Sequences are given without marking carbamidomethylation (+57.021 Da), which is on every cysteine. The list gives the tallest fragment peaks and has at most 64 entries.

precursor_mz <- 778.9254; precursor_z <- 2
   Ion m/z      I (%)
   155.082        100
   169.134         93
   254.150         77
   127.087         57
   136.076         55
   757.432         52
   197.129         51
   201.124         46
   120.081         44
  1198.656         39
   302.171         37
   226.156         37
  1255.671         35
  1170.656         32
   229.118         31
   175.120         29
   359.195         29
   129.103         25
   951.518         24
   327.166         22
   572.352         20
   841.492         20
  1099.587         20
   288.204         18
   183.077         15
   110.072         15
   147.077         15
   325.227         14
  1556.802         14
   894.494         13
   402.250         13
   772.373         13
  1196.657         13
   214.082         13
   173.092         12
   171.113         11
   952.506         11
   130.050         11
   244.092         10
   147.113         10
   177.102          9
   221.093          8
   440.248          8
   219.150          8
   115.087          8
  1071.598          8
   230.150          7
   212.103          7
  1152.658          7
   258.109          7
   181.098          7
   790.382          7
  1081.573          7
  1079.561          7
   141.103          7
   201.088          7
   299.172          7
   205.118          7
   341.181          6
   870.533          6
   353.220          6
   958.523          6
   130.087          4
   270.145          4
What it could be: {"EAGFQTRPVLVGPVS": "99%"}
Modified residues: none
Chemical formula: C70H113N19O21
Theoretical neutral mass: 1555.8358 Da
Mass error: +0.3 ppm
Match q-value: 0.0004
Protein: 5-methyltetrahydropteroyltriglutamate--homocysteine S-methyltransferase (SMACR_05345, A0A8S8ZWH3)
Measured neutral mass: 1555.836 Da
Cleavage: one end was not made by the enzyme
Order not shown by the fragments: E1-A2, F4-R7, P8-L10, V14-S15
What each peak is:
254.150: internal VGP
120.081: Imm-F
1198.656: b11
302.171: y3
1255.671: b12
1170.656: a11
359.195: y4
1099.587: b10
183.077: b2-18
772.373: b7-18
173.092: a2
440.248: y5-18
1071.598: a10
258.109: b3
790.382: b7
1081.573: b10-18
201.088: b2
205.118: y2
341.181: y4-18
353.220: internal VGPV

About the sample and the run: Species: Sordaria macrospora. Mycelium grown 3 days in BMM, biotin pulse; lysis, Strep-Tactin affinity capture of biotinylated proteins, SDS-PAGE, in-gel trypsin digestion, C18 StageTips; nanoLC C18 on Q Exactive HF, data-dependent top10 HCD; MaxQuant LFQ. Recorded for this sample: material: mycelium, biotin affinity-enriched proteins; medium: Biomalt maize medium. Protein cleavage by trypsin. Spectra from Q Exactive HF. The software merged each recognised isotope cluster into one peak at charge 1.